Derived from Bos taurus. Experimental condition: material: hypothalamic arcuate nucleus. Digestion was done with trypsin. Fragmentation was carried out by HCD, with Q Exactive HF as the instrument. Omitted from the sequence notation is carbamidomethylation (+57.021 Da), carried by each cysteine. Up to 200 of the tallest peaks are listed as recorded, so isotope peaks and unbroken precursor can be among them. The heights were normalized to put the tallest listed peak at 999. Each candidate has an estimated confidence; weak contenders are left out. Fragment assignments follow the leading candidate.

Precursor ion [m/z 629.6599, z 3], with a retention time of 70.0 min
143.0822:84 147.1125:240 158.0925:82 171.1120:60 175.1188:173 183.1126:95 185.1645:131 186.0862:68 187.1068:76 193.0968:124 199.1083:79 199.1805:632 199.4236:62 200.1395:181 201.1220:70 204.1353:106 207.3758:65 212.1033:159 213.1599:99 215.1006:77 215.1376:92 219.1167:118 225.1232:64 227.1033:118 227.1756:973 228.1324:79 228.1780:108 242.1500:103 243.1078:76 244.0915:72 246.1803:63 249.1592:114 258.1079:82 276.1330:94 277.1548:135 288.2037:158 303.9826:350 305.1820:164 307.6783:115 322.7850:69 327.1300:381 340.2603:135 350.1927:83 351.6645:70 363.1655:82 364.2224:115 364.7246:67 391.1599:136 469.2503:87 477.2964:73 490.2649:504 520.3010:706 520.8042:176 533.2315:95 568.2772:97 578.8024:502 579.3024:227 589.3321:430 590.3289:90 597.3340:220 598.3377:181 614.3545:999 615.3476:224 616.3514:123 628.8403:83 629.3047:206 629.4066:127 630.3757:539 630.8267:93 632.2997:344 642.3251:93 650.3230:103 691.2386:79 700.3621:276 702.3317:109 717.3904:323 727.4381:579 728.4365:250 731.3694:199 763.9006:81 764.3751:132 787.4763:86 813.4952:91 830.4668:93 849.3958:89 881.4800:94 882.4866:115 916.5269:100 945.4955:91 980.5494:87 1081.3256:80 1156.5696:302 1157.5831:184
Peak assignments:
y1: 147.1125
y2: 204.1353
y3: 305.1820
y5: 490.2649
y6: 589.3321
y7: 717.3904
y8: 830.4668
y9: 945.4955
y11^2: 578.8024
b2: 143.0822
b3: 242.1500
b7: 632.2997
b8: 731.3694
y2-NH3: 187.1068
y7-NH3: 700.3621
y7-H2O^2: 350.1927
int(DAG): 244.0915
int(AGF): 276.1330
int(PND): 327.1300
int(DAGF): 391.1599
int(PNDLQ): 568.2772
y11^2 13C: 579.3024
Assignment: AAVDAGFVPNDLQVGQTGK - 99%
Chemical formula: C82H131N23O28
Theoretical neutral mass: 1885.9534 Da
Precursor error: +2.4 ppm
Share of listed intensity explained: 28%
Protein: Electron transfer flavoprotein subunit alpha (ETFA, F1MWR3)
Measured neutral mass: 1885.958 Da
Order not fixed by the main ion series: D4-F7, P9-N10, G15-Q16